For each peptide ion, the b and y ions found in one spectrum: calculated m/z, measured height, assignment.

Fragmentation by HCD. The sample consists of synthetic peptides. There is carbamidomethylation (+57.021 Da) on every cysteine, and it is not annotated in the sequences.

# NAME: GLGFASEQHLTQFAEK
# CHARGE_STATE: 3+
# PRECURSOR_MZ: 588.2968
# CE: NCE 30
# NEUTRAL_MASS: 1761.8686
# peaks
147.113 : 21 [y1]
171.113 : 29 [b2]
228.134 : 14 [b3]
487.259 : 6 [y8++]
494.261 : 5 [y4]
571.285 : 6 [b11++]
622.320 : 5 [y5]
659.325 : 23 [y11++]
694.844 : 55 [y12++]
723.367 : 45 [y6]
768.378 : 18 [y13++]
796.889 : 100 [y14++]
836.451 : 12 [y7]
973.510 : 12 [y8]
1101.569 : 5 [y9]
1317.643 : 7 [y11]
END

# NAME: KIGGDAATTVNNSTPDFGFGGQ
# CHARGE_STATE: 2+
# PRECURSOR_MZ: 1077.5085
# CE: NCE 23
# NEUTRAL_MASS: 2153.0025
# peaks
147.076 : 6 [y1]
204.098 : 4 [y2]
242.186 : 2 [b2]
261.119 : 9 [y3]
299.208 : 1 [b3]
408.188 : 11 [y4]
465.209 : 22 [y5]
471.256 : 5 [b5]
542.293 : 5 [b6]
612.278 : 13 [y6]
613.330 : 9 [b7]
665.833 : 1 [b14++]
714.378 : 12 [b8]
727.305 : 2 [y7]
771.873 : 1 [b16++]
815.426 : 6 [b9]
824.357 : 100 [y8]
845.408 : 2 [b17++]
873.918 : 4 [b18++]
914.494 : 25 [b10]
925.405 : 12 [y9]
947.453 : 7 [b19++]
975.963 : 4 [b20++]
1004.474 : 5 [b21++]
1012.437 : 6 [y10]
1028.537 : 8 [b11]
1126.480 : 4 [y11]
1142.580 : 8 [b12]
1229.612 : 7 [b13]
1240.523 : 10 [y12]
1330.660 : 34 [b14]
1339.591 : 1 [y13]
1440.639 : 2 [y14]
1541.687 : 1 [y15]
1542.740 : 3 [b16]
1689.808 : 2 [b17]
END

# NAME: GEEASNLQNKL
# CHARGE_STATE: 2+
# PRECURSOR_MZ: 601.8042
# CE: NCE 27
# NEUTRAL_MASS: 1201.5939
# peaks
132.102 : 7 [y1]
187.071 : 100 [b2]
260.197 : 21 [y2]
316.114 : 50 [b3]
365.216 : 1 [y6++]
374.240 : 40 [y3]
387.151 : 21 [b4]
408.732 : 2 [y7++]
444.251 : 2 [y8++]
474.183 : 9 [b5]
502.298 : 33 [y4]
508.772 : 9 [y9++]
536.257 : 3 [b10++]
573.293 : 1 [y10++]
588.226 : 4 [b6]
615.382 : 25 [y5]
701.310 : 13 [b7]
729.425 : 30 [y6]
816.457 : 88 [y7]
829.369 : 5 [b8]
887.495 : 66 [y8]
943.412 : 5 [b9]
1016.537 : 44 [y9]
1071.506 : 4 [b10]
END

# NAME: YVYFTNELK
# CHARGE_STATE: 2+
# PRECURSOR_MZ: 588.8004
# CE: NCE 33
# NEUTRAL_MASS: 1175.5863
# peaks
147.113 : 7 [y1]
260.197 : 14 [y2]
263.139 : 47 [b2]
376.203 : 1 [y6++]
389.239 : 8 [y3]
426.202 : 4 [b3]
457.735 : 1 [y7++]
503.282 : 17 [y4]
573.271 : 1 [b4]
604.330 : 45 [y5]
751.398 : 43 [y6]
914.462 : 100 [y7]
1013.530 : 10 [y8]
END

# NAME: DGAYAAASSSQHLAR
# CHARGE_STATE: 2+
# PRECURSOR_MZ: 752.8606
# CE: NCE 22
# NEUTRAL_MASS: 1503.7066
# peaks
173.056 : 3 [b2]
175.119 : 15 [y1]
244.093 : 29 [b3]
246.156 : 16 [y2]
359.240 : 5 [y3]
407.156 : 26 [b4]
478.193 : 43 [b5]
496.299 : 22 [y4]
514.268 : 12 [y10++]
549.230 : 44 [b6]
549.786 : 29 [y11++]
620.267 : 43 [b7]
624.358 : 12 [y5]
631.318 : 48 [y12++]
666.836 : 6 [y13++]
695.347 : 47 [y14++]
707.299 : 19 [b8]
711.390 : 26 [y6]
794.332 : 6 [b9]
798.422 : 46 [y7]
885.454 : 96 [y8]
956.491 : 100 [y9]
1009.422 : 4 [b11]
1027.528 : 98 [y10]
1098.565 : 55 [y11]
1146.481 : 12 [b12]
1259.565 : 14 [b13]
1330.602 : 11 [b14]
END

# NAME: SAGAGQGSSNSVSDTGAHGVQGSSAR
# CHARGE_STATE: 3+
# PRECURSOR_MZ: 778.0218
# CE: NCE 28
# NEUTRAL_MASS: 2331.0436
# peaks
159.076 : 11 [b2]
175.119 : 3 [y1]
216.098 : 40 [b3]
246.156 : 1 [y2]
287.135 : 29 [b4]
333.188 : 1 [y3]
344.156 : 10 [b5]
420.220 : 1 [y4]
449.728 : 9 [y9++]
472.215 : 14 [b6]
477.242 : 6 [y5]
485.247 : 1 [y10++]
513.757 : 4 [y11++]
529.237 : 4 [b7]
564.281 : 20 [y12++]
605.300 : 8 [y6]
616.269 : 3 [b8]
621.795 : 5 [y13++]
665.311 : 29 [y14++]
703.301 : 1 [b9]
704.369 : 3 [y7]
714.845 : 11 [y15++]
758.361 : 20 [y16++]
761.390 : 17 [y8]
786.338 : 1 [b18++]
815.382 : 17 [y17++]
817.344 : 1 [b10]
858.898 : 29 [y18++]
864.383 : 1 [b20++]
898.449 : 8 [y9]
902.414 : 28 [y19++]
904.375 : 1 [b11]
930.925 : 100 [y20++]
969.486 : 2 [y10]
994.954 : 13 [y21++]
1003.444 : 1 [b12]
1023.465 : 43 [y22++]
1026.508 : 4 [y11]
1058.984 : 3 [y23++]
1079.473 : 2 [b25++]
1087.495 : 7 [y24++]
1127.555 : 5 [y12]
1205.503 : 1 [b14]
1242.582 : 1 [y13]
1329.614 : 6 [y14]
END

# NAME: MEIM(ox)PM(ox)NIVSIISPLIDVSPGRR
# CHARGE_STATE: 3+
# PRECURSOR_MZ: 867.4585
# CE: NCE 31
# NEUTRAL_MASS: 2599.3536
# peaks
175.119 : 3 [y1]
261.090 : 36 [b2]
336.201 : 10 [y6++]
374.174 : 33 [b3]
393.714 : 3 [y7++]
521.210 : 22 [b4]
555.325 : 4 [y10++]
598.841 : 6 [y11++]
655.383 : 6 [y12++]
671.395 : 10 [y6]
711.925 : 3 [y13++]
755.441 : 20 [y14++]
804.975 : 32 [y15++]
861.517 : 9 [y16++]
918.539 : 12 [y17++]
992.056 : 4 [y18++]
1040.583 : 100 [y19++]
1114.100 : 9 [y20++]
1170.643 : 4 [y21++]
END

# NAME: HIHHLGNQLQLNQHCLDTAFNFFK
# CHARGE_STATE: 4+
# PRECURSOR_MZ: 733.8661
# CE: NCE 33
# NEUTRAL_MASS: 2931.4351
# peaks
130.075 : 1 [b3+++]
147.113 : 30 [y1]
251.150 : 48 [b2]
263.138 : 36 [b4++]
294.181 : 42 [y2]
319.680 : 15 [b5++]
348.190 : 14 [b6++]
388.209 : 32 [b3]
405.212 : 22 [b7++]
441.250 : 18 [y3]
469.241 : 100 [b8++]
511.939 : 2 [b13+++]
525.268 : 35 [b4]
525.783 : 26 [b9++]
555.293 : 17 [y4]
557.626 : 4 [b14+++]
589.812 : 33 [b10++]
610.969 : 8 [b15+++]
638.352 : 13 [b5]
646.355 : 11 [b11++]
687.006 : 10 [b17+++]
695.374 : 7 [b6]
700.327 : 18 [y11++]
702.361 : 18 [y5]
703.376 : 18 [b12++]
720.689 : 7 [b18+++]
744.368 : 3 [b19+++]
767.405 : 8 [b13++]
773.398 : 8 [y6]
809.417 : 14 [b7]
821.378 : 9 [y13++]
849.085 : 5 [y21+++]
874.446 : 14 [y7]
877.920 : 12 [y14++]
894.771 : 7 [y22+++]
937.475 : 11 [b8]
941.949 : 10 [y15++]
972.492 : 4 [b16++]
989.473 : 19 [y8]
998.491 : 10 [y16++]
1050.559 : 9 [b9]
1102.557 : 19 [y9]
1116.048 : 4 [b19++]
1148.052 : 5 [y19++]
1262.587 : 17 [y10]
1399.646 : 5 [y11]
END

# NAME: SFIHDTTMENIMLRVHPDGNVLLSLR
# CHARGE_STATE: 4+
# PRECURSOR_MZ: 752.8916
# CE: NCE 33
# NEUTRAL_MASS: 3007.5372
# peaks
175.119 : 57 [y1]
235.108 : 57 [b2]
348.192 : 19 [b3]
375.235 : 29 [y3]
485.251 : 26 [b4]
488.319 : 64 [y4]
542.311 : 77 [y10++]
600.278 : 12 [b5]
601.403 : 100 [y5]
649.703 : 13 [y17+++]
700.472 : 20 [y6]
701.325 : 16 [b6]
713.343 : 11 [b18+++]
770.365 : 37 [b20+++]
802.373 : 23 [b7]
803.388 : 23 [b21+++]
842.105 : 39 [y22+++]
860.488 : 72 [y15++]
871.536 : 52 [y8]
887.792 : 37 [y23+++]
894.942 : 22 [b15++]
917.030 : 18 [y16++]
925.486 : 18 [y24+++]
945.482 : 26 [b25+++]
963.472 : 50 [b16++]
974.051 : 30 [y17++]
974.509 : 42 [y25+++]
986.563 : 33 [y9]
1083.616 : 19 [y10]
END

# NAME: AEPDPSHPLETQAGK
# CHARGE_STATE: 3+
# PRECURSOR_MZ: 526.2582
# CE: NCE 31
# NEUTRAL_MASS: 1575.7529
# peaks
147.113 : 3 [y1]
201.087 : 28 [b2]
202.119 : 1 [y4++]
204.134 : 7 [y2]
275.171 : 6 [y3]
403.230 : 1 [y4]
422.232 : 21 [y8++]
490.762 : 15 [y9++]
504.278 : 6 [y5]
582.804 : 100 [y11++]
587.772 : 1 [b11++]
633.320 : 9 [y6]
640.318 : 21 [y12++]
688.844 : 40 [y13++]
746.404 : 5 [y7]
843.457 : 48 [y8]
980.516 : 3 [y9]
1067.548 : 2 [y10]
1164.601 : 3 [y11]
1174.537 : 1 [b11]
1279.628 : 1 [y12]
END